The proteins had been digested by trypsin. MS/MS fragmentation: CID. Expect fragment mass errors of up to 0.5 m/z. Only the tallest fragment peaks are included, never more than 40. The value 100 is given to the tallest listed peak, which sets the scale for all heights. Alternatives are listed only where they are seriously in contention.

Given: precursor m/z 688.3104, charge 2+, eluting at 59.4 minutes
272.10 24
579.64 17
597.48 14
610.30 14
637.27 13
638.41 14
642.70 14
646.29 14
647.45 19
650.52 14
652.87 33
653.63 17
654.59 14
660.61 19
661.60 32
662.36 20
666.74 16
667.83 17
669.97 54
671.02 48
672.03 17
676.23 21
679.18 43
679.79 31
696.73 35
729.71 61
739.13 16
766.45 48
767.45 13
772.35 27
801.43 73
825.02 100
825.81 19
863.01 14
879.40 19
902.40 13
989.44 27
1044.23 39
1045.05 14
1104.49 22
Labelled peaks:
- y2 +PR, 272.10
- y5 +YSD, 637.27
- y6 +E, 766.45
- y7 +I, 879.40
- b5, 610.30
- b7 +EY, 902.40
- b8 +S, 989.44
- b9 +D, 1104.49
- precursor-18^2, 679.18
- y6 M+1, 767.45
Peptide: DYAFIEYSDPR
Estimated confidence: 0.99
Elemental formula: C63H86N14O21 | Mass error: -2.1 ppm | Cleavages seen: 6 of 10 | Precursor neutral mass: 1374.606 Da | Stretches of unproven order: D1-F4, P10-R11